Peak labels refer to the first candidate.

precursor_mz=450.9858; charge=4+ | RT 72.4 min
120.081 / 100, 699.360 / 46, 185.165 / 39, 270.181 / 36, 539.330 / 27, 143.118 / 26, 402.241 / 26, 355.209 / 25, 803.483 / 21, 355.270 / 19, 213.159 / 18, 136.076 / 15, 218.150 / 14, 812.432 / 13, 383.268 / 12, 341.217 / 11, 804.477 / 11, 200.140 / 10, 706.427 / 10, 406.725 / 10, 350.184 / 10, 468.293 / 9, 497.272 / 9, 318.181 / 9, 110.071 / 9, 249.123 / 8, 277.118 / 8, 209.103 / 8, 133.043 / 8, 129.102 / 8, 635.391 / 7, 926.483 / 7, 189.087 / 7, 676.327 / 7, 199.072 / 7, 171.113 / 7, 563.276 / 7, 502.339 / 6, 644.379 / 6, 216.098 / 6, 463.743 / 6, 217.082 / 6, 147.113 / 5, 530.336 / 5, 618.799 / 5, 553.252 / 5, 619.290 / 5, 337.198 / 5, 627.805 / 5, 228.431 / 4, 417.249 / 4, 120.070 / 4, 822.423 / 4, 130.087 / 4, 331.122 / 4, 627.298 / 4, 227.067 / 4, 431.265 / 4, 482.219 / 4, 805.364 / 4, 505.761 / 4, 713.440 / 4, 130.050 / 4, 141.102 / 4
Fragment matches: 147.11 is y1+ +K, 218.15 is y2+ +A, 355.21 is y3+ +H, 468.29 is y4+ +I, 539.33 is y5+ +A, 699.36 is y6+ +C(+57.02), 350.18 is y6++, 406.73 is y7++ +L, 926.48 is y8+ +N, 463.74 is y8++, 213.16 is b2+ +LV, 270.18 is b3+ +G, 383.27 is b4+ +L, 530.34 is b5+ +F, 129.10 is y1-H2O+, 130.09 is y1-NH3+, 200.14 is y2-H2O+, 337.20 is y3-H2O+, 505.76 is y9-NH3++, 627.30 is y11-H2O++, 185.17 is a2+, 355.27 is a4+, 502.34 is a5+, 143.12 is GL-CO internal, 171.11 is GL internal, 189.09 is DT-CO internal, 199.07 is DT-H2O internal, 209.10 is HA internal, 216.10 is TN internal, 217.08 is DT internal, 249.12 is FE-CO internal, 277.12 is FE internal, 318.18 is GLF internal, 331.12 is DTN internal, 417.25 is VGLF internal, 482.22 is C(+57.02)AIH internal, 110.07 is H immonium, 120.08 is F immonium, 133.04 is C(cam) immonium, 627.81 is y11-H2O++ iso1
Candidate: LVGLFEDTNLC(+57.02)AIHAK
Estimated probability: 0.99
Alternative assignments: none close
Modifications: carbamidomethylation on C11
Calculated mass: 1799.9240 Da
Error: -5.5 ppm
Explained intensity: 74%
Bond coverage: 12 of 15
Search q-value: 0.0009
Specificity: one end was not made by the enzyme

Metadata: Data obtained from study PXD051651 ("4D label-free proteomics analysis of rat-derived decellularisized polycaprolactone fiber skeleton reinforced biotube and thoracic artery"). Taxonomy: Rattus norvegicus. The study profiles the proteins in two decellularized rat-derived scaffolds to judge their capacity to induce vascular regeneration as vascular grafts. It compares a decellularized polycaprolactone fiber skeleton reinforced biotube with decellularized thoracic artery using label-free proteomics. Sample details: material: decellularized polycaprolactone fiber reinforced biotube. Digestion enzyme: trypsin. Tandem mass spectra were obtained on Orbitrap Fusion by means of HCD fragmentation.